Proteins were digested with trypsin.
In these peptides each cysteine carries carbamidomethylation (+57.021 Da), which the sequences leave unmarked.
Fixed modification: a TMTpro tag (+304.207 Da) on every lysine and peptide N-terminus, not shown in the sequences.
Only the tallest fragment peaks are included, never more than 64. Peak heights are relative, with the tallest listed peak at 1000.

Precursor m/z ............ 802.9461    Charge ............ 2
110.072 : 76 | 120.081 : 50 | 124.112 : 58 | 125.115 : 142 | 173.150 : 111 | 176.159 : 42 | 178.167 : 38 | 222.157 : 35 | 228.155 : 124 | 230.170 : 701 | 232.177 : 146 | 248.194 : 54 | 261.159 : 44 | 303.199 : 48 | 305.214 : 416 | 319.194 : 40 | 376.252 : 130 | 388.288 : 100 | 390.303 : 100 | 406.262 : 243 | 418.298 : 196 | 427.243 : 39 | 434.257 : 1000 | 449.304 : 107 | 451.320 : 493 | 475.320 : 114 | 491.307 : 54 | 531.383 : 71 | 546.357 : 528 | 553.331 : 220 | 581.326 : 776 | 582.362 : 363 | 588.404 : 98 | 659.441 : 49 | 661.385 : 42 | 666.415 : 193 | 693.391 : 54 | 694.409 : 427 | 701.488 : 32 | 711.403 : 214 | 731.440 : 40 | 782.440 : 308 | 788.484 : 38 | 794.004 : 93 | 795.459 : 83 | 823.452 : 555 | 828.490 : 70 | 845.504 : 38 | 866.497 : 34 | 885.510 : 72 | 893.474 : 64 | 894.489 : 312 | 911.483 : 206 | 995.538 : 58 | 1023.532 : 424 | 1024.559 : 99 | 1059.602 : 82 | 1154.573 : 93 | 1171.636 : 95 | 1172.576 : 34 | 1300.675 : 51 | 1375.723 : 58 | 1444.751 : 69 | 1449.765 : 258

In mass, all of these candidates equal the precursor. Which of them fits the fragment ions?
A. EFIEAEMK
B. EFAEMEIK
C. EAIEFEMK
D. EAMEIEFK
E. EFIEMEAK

Option: A; peptide: EFIEAEMK. The b and y ion matches total 14 for A, 6 for B, 8 for C, 4 for D and 10 for E.

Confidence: very high
Assignments: 120.081: imm F; 261.159: int(FI); 305.214: cleaved tag; 406.262: a1; 434.257: b1; 451.320: y1; 553.331: a2; 581.326: b2; 582.362: y2; 666.415: a3; 693.391: y3-H2O; 694.409: b3; 711.403: y3; 782.440: y4; 795.459: a4; 823.452: b4; 866.497: a5; 893.474: y5-H2O; 894.489: b5; 911.483: y5; 995.538: a6; 1023.532: b6; 1024.559: y6; 1154.573: b7; 1171.636: y7